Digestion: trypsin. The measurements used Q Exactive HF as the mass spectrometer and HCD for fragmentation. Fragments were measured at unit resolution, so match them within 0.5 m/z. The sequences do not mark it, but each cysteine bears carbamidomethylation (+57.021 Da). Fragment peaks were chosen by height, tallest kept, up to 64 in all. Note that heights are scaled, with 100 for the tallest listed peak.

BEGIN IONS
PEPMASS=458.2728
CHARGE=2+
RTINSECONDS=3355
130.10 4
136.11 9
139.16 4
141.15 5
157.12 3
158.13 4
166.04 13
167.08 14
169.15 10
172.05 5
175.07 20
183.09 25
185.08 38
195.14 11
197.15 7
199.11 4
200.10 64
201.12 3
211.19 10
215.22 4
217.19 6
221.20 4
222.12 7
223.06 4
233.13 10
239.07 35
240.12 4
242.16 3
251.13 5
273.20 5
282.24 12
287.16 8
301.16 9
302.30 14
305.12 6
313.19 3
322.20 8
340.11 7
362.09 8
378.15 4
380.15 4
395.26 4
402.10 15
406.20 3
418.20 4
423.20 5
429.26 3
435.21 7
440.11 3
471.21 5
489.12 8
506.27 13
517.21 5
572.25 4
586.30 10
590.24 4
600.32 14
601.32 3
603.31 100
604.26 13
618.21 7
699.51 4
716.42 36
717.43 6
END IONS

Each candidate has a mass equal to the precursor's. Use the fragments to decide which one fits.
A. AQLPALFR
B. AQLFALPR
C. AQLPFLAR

AQLPALFR (A). For the b and y ions, the match counts are 10 for A, 7 for B and 8 for C.

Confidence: very high
Annotated peaks: {"y1-H2O": 157.12, "y1-NH3": 158.13, "a2": 172.05, "y1": 175.07, "b2-NH3": 183.09, "b2": 200.10, "y5++": 302.30, "y2-NH3": 305.12, "b3": 313.19, "y2": 322.20, "y3-NH3": 418.20, "y3": 435.21, "y4": 506.27, "y5-NH3": 586.30, "y5": 603.31, "y5 iso1": 604.26, "y6": 716.42, "y6 iso1": 717.43}